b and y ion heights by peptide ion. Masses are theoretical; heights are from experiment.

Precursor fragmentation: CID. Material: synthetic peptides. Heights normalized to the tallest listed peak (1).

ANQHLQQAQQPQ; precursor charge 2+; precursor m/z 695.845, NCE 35
244.129|0.380(y2) 372.188|0.060(y3)
500.246|0.030(y4) 564.289|0.050(b5)
571.283|0.060(y5) 574.284|0.090(b10++)
603.305|0.010(y10++) 622.810|0.090(b11++)
820.406|0.120(b7) 827.401|0.030(y7)
891.443|0.120(b8) 940.485|0.010(y8)
1019.502|0.300(b9) 1147.560|1.000(b10)

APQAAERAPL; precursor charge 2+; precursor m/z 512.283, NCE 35
169.097|0.050(b2) 229.155|0.490(y2)
297.156|0.100(b3) 300.192|0.070(y3)
328.690|0.030(y6++) 362.690|0.040(b7++)
368.193|0.220(b4) 398.209|0.100(b8++)
428.238|0.160(y8++) 439.230|0.170(b5)
446.735|0.160(b9++) 456.293|0.210(y4)
476.764|1.000(y9++) 568.273|0.070(b6)
585.336|0.390(y5) 656.373|0.510(y6)
724.374|0.120(b7) 727.410|0.550(y7)
795.411|0.680(b8) 855.468|0.230(y8)

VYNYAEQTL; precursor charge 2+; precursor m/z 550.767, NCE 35
233.150|0.294(y2) 263.139|0.109(b2)
361.208|0.674(y3) 377.182|0.206(b3)
490.251|0.696(y4) 540.245|0.424(b4)
561.288|0.250(y5) 611.282|0.924(b5)
724.351|0.326(y6) 740.325|1.000(b6)
838.394|0.076(y7) 868.384|0.456(b7)
969.431|0.348(b8)

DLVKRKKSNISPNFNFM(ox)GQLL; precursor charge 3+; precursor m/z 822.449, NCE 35
577.301|0.020(y5) 591.870|0.143(b10++)
635.385|0.122(b11++) 683.912|0.041(b12++)
724.370|0.041(y6) 740.478|0.041(b6)
740.933|1.000(b13++) 814.468|0.102(b14++)
871.489|0.122(b15++) 927.483|0.102(y16++)
945.023|0.204(b16++) 1005.533|0.041(y17++)
1018.541|0.245(b17++) 1047.052|0.061(b18++)
1069.648|0.041(b9) 1111.081|0.531(b19++)
1119.115|0.020(y19++) 1167.623|0.061(b20++)
1196.577|0.061(y10) 1283.609|0.041(y11)

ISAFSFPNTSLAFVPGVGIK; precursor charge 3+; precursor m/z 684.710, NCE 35
201.123|0.027(b2) 272.160|0.027(b3)
285.684|0.027(y6++) 317.218|0.027(y3)
335.218|0.027(y7++) 408.753|0.055(y8++)
419.229|0.068(b4) 444.271|0.110(y9++)
473.308|0.027(y5) 500.813|0.027(y10++)
506.261|0.082(b5) 544.329|0.027(y11++)
570.361|1.000(y6) 651.874|0.068(y13++)
653.329|0.274(b6) 669.429|0.425(y7)
700.401|0.041(y14++) 750.382|0.068(b7)
773.935|0.068(y15++) 816.498|0.548(y8)
817.451|0.192(y16++) 864.425|0.014(b8)
887.535|0.356(y9) 890.985|0.041(y17++)
926.504|0.055(y18++) 970.020|0.027(y19++)
1000.619|0.041(y10) 1052.505|0.027(b10)
1087.651|0.014(y11)

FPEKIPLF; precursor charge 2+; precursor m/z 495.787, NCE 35
166.086|0.150(y1) 245.128|0.080(b2)
279.170|0.040(y2) 356.705|0.080(b6++)
373.726|0.010(y6++) 374.171|0.030(b3)
376.223|0.200(y3) 413.247|0.460(b7++)
422.252|1.000(y7++) 489.307|0.030(y4)
502.266|0.010(b4) 615.350|0.140(b5)
617.402|0.060(y5) 712.403|0.040(b6)
746.445|0.190(y6) 825.487|0.270(b7)
843.497|0.060(y7)

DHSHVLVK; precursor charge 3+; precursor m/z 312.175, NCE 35
229.670|0.923(y4++) 239.096|0.769(b4++)
246.181|0.231(y2) 253.093|0.692(b2)
298.200|0.154(y5++) 341.716|1.000(y6++)
345.172|0.769(b6++) 410.245|0.231(y7++)
458.334|0.462(y4) 477.184|0.538(b4)

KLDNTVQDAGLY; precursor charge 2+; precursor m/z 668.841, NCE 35
242.186|0.010(b2) 295.165|0.050(y2)
352.187|0.070(y3) 357.213|0.110(b3)
423.224|0.030(y4) 457.733|0.010(b8++)
471.256|0.030(b4) 521.762|0.150(b10++)
538.251|0.070(y5) 572.304|0.050(b5)
578.304|1.000(b11++) 765.378|0.040(y7)
799.431|0.190(b7) 866.425|0.030(y8)
914.458|0.070(b8) 980.468|0.020(y9)
985.495|0.280(b9) 1042.516|0.360(b10)
1155.600|0.230(b11)